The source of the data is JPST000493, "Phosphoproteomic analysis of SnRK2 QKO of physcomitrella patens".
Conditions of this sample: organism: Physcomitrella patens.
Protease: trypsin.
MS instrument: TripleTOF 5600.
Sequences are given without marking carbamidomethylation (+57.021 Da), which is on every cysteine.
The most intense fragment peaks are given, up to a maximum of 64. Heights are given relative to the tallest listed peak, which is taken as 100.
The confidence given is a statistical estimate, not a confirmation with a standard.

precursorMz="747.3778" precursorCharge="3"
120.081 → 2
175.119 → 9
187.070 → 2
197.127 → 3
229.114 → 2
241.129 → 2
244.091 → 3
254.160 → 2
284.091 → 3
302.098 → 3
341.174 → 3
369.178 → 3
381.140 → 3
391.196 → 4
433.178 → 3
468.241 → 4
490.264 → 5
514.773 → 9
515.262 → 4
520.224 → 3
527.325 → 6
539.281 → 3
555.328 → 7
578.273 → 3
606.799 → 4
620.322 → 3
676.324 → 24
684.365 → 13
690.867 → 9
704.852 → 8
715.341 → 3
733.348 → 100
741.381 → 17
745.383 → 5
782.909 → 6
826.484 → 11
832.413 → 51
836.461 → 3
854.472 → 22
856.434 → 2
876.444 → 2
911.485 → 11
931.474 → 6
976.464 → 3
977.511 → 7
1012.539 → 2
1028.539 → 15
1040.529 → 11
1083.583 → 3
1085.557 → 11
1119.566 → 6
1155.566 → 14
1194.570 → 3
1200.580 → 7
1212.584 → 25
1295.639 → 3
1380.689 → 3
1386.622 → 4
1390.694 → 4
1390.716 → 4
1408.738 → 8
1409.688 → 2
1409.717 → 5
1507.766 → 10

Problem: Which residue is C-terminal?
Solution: R = arginine.

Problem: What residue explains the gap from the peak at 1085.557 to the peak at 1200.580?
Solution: Peak-to-peak difference 115.023; matches aspartate (D), residue mass 115.027.

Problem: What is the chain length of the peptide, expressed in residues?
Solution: 22 residues long.

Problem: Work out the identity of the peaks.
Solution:
175.119	y1
187.070	internal-DA
197.127	internal-PV
244.091	internal-GGE
302.098	internal-GED
369.178	internal-DGPV
391.196	y3
490.264	y4
514.773	y10²⁺
539.281	internal-PVVGGE
555.328	b5
606.799	b12²⁺
676.324	y6
684.365	b6
704.852	b14²⁺
715.341	y7-H2O
733.348	y7
741.381	b7
745.383	b15-H2O²⁺
782.909	b16²⁺
832.413	y8
836.461	b8-H2O
854.472	b8
911.485	b9
931.474	y9
1012.539	a10
1028.539	y10
1040.529	b10
1085.557	y11
1155.566	b11
1194.570	b12-H2O
1200.580	y12
1212.584	b12
1386.622	y14
1390.694	b14-H2O
1507.766	b15

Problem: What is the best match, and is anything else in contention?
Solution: IRDAVEGLGEDGPVVGGEVTDR (very high, 99%)

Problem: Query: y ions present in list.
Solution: y1, y3, y4, y6, y7, y8, y9, y10, y11, y12 and y14.

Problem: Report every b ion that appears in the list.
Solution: b5, b6, b7, b8, b9, b10, b11, b12, b14, b15 and b16.

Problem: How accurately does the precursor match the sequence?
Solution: Compared with the calculated m/z (747.3766), the error amounts to +1.6 ppm.

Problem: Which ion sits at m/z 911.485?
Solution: Assignment for m/z 911.485: b9, i.e. the first 9 residues (IRDAVEGLG), charge 1+.